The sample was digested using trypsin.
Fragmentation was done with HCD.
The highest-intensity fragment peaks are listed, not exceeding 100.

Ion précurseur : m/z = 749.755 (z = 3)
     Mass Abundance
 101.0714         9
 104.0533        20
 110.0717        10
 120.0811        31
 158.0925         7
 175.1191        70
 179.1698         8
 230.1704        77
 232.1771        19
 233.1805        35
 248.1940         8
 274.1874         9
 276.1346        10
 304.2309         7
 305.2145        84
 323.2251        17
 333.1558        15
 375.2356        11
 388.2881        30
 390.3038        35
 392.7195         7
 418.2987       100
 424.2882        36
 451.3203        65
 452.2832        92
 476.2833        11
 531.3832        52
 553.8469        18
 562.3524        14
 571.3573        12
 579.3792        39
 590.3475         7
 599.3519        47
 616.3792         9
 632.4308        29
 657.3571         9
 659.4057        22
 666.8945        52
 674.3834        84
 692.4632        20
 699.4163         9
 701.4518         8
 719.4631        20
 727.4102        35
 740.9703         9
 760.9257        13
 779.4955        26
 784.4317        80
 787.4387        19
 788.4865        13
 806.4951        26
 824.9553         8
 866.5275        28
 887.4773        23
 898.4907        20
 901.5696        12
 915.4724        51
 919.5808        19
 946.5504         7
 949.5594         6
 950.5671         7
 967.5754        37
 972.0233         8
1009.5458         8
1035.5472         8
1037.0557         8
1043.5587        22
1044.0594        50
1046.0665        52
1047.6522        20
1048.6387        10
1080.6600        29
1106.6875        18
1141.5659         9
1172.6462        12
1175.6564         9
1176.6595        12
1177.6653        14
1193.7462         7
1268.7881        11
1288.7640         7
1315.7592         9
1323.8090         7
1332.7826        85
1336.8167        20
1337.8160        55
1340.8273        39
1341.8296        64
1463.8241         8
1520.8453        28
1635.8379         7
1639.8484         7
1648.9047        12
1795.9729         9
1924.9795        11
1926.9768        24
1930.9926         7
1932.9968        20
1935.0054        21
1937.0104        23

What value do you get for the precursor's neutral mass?
2246.243 Da [(m/z − 1.00728) × 3].

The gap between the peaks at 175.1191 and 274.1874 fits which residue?
Measured gap 99.0683 versus residue mass 99.0684: a match to valine (V).

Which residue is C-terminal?
R, that is, arginine.

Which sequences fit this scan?
(tmtpro)-FFQGMPEK(tmtpro)PTTTVR
Match confidence: 99%

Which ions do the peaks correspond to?
b1 at 452.2832, y9 at 1332.7826, y6 at 674.3834, cleaved tag at 305.2145, b4 at 784.4317, y1 at 175.1191, y9++ at 666.8945, b5 at 915.4724, b2 at 599.3519, a1 at 424.2882, b3 at 727.4102, F immonium at 120.0811, y11 at 1520.8453, a5 at 887.4773, int. PEK(tmtpro) at 659.4057, y13++ at 898.4907, M immonium at 104.0533, b8++ at 787.4387, y7 at 1106.6875, y7++ at 553.8469, int. FQG at 333.1558, y11++ at 760.9257, a2 at 571.3573, y12 at 1648.9047, y4 at 476.2833, y3 at 375.2356, y13 at 1795.9729, y9-NH3 at 1315.7592, a3 at 699.4163, y2 at 274.1874, b7 at 1141.5659, Q immonium at 101.0714, y6-NH3 at 657.3571, y12++ at 824.9553, y10 at 1463.8241, y1-NH3 at 158.0925

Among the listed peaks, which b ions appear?
b1, b2, b3, b4, b5, b7 and b8.

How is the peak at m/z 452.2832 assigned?
What appears at m/z 452.2832 is b1, namely the first residue (F), charge 1+.